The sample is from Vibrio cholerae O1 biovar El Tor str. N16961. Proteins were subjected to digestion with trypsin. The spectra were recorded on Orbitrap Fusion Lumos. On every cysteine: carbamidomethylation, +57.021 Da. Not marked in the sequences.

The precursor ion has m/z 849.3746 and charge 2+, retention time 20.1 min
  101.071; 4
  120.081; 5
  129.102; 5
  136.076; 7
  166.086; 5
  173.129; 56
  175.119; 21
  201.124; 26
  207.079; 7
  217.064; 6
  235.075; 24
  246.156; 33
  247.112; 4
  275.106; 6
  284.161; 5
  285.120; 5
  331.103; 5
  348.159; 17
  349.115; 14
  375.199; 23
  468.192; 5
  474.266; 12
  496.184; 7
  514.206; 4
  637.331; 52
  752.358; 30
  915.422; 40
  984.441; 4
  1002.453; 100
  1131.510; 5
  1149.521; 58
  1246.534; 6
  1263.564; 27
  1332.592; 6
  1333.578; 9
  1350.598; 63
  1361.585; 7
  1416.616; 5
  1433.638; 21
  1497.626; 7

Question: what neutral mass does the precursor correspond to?
The m/z less the proton mass (1.00728), all multiplied by 2, is 1696.735 Da.

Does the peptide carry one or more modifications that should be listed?
Yes, report oxidation on M3.

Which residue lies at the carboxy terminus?
The residue is arginine (R).

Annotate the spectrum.
120.081 F immonium, 136.076 Y immonium, 173.129 a2, 175.119 y1, 201.124 b2, 207.079 internal M[+15.9949]S-CO, 217.064 internal M[+15.9949]S-H2O, 235.075 internal M[+15.9949]S, 246.156 y2, 247.112 internal VM[+15.9949], 284.161 b3-CH4SO, 348.159 b3, 349.115 internal M[+15.9949]SN, 375.199 y3, 474.266 y4, 496.184 internal M[+15.9949]SNF, 637.331 y5, 752.358 y6, 915.422 y7, 984.441 y8-H2O, 1002.453 y8, 1131.510 y9-H2O, 1149.521 y9, 1246.534 y10-NH3, 1263.564 y10, 1332.592 y11-H2O, 1333.578 y11-NH3, 1350.598 y11, 1433.638 y12-CH4SO, 1497.626 y12

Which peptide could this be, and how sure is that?
  TVM[+15.9949]SNFSYDYVEAR: almost certain

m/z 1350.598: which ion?
m/z 1350.598 is identified as y11, representing the last 11 residues (SNFSYDYVEAR), charge 1+.

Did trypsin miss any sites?
None present.

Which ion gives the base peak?
The peak at m/z 1002.453 is the ion y8, which here means the last 8 residues (SYDYVEAR), charge 1+.

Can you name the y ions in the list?
y1, y2, y3, y4, y5, y6, y7, y8, y9, y10, y11 and y12.